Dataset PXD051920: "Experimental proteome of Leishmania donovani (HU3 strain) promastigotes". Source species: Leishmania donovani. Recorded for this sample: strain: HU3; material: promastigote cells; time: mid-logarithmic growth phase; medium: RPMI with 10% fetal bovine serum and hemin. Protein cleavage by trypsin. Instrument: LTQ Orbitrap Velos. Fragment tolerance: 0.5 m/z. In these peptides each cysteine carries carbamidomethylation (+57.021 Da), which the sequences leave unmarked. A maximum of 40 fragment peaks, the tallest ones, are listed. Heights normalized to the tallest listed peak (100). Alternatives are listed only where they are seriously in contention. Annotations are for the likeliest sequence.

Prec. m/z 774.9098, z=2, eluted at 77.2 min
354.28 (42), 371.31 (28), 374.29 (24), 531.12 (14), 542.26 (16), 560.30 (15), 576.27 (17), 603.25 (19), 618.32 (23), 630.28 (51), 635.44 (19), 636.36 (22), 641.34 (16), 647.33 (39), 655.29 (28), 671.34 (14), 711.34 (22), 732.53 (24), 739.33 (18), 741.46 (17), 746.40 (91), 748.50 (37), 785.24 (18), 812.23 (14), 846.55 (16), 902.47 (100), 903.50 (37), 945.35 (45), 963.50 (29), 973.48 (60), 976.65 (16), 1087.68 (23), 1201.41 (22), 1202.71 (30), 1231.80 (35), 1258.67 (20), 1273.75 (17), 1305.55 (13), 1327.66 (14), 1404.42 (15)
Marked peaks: y4 374.29, y6 560.30, y8 746.40, y10 902.47, y11 973.48, y12 1087.68, b5 576.27, b6 647.33, y6-H2O 542.26, b6-NH3 630.28, b14-H2O 1327.66, y10 isotope 903.50
Candidates: {"YIANNAGVEGSVVAGK": "high"}
PTMs: none; Formula: C67H109N19O23; Calculated monoisotopic mass: 1547.7944 Da; Error: +6.9 ppm; Share of listed intensity explained: 43%; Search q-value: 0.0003; From protein: Chaperonin GroL (CGC20_34270, A0A3S7X5L0); Residues: 471-486; Measured neutral mass: 1547.805 Da; Order not fixed by the main ion series: Y1-N4, G7-V8, E9-G10, S11-V12, V13-K16